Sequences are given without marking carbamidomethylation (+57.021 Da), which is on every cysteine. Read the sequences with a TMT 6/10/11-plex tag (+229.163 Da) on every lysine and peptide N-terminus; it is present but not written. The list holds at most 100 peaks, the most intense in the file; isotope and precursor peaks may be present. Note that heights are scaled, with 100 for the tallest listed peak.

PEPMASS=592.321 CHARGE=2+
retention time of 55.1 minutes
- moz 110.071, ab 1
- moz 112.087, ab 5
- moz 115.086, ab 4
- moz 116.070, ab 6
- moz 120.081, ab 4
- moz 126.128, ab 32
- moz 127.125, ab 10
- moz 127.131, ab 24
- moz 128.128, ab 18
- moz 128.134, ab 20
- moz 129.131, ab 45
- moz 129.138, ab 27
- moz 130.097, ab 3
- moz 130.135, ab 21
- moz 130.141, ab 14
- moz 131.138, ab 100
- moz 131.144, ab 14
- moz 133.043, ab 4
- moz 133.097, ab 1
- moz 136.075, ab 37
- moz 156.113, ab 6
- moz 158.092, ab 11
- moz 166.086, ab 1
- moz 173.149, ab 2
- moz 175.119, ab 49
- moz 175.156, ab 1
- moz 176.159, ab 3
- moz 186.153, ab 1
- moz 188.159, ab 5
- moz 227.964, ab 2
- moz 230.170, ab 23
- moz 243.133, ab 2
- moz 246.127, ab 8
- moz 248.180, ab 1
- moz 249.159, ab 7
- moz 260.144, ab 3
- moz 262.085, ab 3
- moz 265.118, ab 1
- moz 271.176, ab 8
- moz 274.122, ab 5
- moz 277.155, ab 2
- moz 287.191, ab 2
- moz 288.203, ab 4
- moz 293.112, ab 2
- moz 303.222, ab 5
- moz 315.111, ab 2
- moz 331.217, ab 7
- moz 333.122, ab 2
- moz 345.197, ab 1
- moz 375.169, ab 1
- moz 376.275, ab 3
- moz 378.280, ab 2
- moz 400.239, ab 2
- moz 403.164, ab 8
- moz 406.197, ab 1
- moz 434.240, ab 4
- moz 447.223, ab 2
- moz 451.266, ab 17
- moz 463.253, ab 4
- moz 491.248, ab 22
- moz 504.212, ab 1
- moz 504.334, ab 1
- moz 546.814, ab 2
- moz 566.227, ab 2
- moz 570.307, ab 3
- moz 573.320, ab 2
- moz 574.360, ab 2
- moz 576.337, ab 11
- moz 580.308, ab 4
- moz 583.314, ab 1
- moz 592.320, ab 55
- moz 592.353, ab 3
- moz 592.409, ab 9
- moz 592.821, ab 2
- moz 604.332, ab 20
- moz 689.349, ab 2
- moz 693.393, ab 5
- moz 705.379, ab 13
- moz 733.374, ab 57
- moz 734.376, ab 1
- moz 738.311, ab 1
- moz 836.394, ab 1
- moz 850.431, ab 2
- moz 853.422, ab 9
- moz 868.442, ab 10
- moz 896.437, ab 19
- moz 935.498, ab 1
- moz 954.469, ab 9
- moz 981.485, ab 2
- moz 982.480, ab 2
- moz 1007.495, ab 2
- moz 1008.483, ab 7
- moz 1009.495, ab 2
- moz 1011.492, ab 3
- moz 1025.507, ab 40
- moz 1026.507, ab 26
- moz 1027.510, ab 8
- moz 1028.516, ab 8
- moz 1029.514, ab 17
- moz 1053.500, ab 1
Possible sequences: {"TCLEYLR": 0.99}
Molecular formula: C49[13C]4H87N12[15N]O15S
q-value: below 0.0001
Source protein: Kinesin-like protein (pav, Q8SXT9)
Protein positions: 381-387
Order not shown by the fragments: none
Ions assigned: Imm-R-NH3 (112.087), reporter (126.128), reporter (127.125), reporter (127.131), reporter (128.128), reporter (128.134), reporter (129.131), reporter (129.138), reporter (130.135), reporter (130.141), reporter (131.138), reporter (131.144), Imm-C(cam) (133.043), Imm-Y (136.075), y1-NH3 (158.092), y1 (175.119), intact tag (230.170), int(LE) (243.133), int(CL-CO) (246.127), int(YL-CO) (249.159), int(EY-CO) (265.118), y2-NH3 (271.176), int(CL) (274.122), int(YL) (277.155), y2 (288.203), int(EY) (293.112), a1 (303.222), b1 (331.217), int(CLE) (403.164), int(LEY) (406.197), y3-NH3 (434.240), y3 (451.266), a2 (463.253), b2 (491.248), int(CLEY) (566.227), a3 (576.337), y4 (580.308), precursor-H2O²⁺ (583.314), precursor²⁺ (592.320), precursor²⁺ 13C (592.821), b3 (604.332), y5 (693.393), a4 (705.379), b4 (733.374), b4 13C (734.376), y6-NH3 (836.394), y6 (853.422), a5 (868.442), b5 (896.437)

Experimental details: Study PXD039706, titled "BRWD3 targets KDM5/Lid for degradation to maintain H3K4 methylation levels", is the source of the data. Sample organism: Drosophila melanogaster. Recorded for this sample: material: embryos; time: 18-24 h after egg laying; extract: anti-HA immunoprecipitation; mixed conditions: BRWD3-HA IP and Oregon-R control IP, 3 replicates each. Protease: trypsin. Instrument = Orbitrap Fusion; fragmentation = HCD.